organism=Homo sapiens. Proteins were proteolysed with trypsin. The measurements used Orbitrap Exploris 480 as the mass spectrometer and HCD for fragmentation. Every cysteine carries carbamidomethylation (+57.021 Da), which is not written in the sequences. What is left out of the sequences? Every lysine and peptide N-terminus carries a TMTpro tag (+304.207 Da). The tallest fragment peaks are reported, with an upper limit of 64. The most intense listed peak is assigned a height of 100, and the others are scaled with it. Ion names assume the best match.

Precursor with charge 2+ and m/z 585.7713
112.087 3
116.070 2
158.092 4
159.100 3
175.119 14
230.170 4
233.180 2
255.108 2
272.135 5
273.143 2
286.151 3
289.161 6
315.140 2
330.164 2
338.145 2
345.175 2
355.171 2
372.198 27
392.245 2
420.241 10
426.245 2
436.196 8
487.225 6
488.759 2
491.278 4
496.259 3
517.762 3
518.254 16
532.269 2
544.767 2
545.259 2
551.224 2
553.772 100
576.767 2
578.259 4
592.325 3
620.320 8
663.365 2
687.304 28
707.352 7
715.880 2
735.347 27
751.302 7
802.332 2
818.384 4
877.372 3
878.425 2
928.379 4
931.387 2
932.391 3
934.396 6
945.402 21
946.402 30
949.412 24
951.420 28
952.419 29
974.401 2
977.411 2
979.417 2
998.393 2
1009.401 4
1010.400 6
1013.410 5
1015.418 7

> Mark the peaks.
175.119,y1 +R
289.161,y2 +N
436.196,y3 +M[Oxidation]
551.224,y4 +D
751.302,y6 +AE
420.241,b1 +D
491.278,b2 +A
620.320,b3 +E
735.347,b4 +D
158.092,y1-NH3
272.135,y2-NH3
372.198,y3-CH4SO
487.225,y4-CH4SO
687.304,y6-CH4SO
818.384,b5-CH4SO
392.245,a1
592.325,a3
707.352,a4
553.772,precursor-CH4SO^2+
576.767,precursor-H2O^2+
112.087,imm R-NH3

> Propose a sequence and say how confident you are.
1. DAEDM[Oxidation]NR (very high, 99%)

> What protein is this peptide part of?
Laminin subunit alpha-4 (LAMA4, Q16363), residues 501 to 507.

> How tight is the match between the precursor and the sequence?
The theoretical value, m/z 585.7726, yields a relative error of -2.3 ppm.

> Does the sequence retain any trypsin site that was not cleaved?
No missed sites.

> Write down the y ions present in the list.
y1, y2, y3, y4 and y6.